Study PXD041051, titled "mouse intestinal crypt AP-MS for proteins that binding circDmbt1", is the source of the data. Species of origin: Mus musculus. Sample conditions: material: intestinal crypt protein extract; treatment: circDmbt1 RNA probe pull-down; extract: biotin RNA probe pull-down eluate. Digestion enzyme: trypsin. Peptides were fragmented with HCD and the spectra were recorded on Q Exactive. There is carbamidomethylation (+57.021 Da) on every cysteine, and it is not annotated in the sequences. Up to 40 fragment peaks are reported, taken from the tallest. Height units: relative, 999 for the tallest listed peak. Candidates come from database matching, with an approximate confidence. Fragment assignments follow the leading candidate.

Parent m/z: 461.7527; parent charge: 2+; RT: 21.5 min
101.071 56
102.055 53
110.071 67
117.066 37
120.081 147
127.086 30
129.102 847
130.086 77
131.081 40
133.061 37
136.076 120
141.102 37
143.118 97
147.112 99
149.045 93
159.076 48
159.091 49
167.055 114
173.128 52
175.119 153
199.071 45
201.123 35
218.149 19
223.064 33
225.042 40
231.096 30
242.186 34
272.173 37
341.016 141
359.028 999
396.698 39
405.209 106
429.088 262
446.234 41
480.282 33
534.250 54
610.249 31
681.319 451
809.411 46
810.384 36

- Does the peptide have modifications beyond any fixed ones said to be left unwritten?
  No modification to report.

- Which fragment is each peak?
  175.12	y1 +R
405.21	y3 +TE
534.25	y4 +E
681.32	y5 +F
809.41	y6 +K
242.19	b2 +LK
396.70	y6-NH3++
102.06	E immonium
120.08	F immonium

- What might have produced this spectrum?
  LKFETER, 0.98

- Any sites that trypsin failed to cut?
  1, namely after K2.

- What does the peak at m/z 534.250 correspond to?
  m/z 534.250 corresponds to y4, i.e. the last 4 residues (ETER), charge 1+.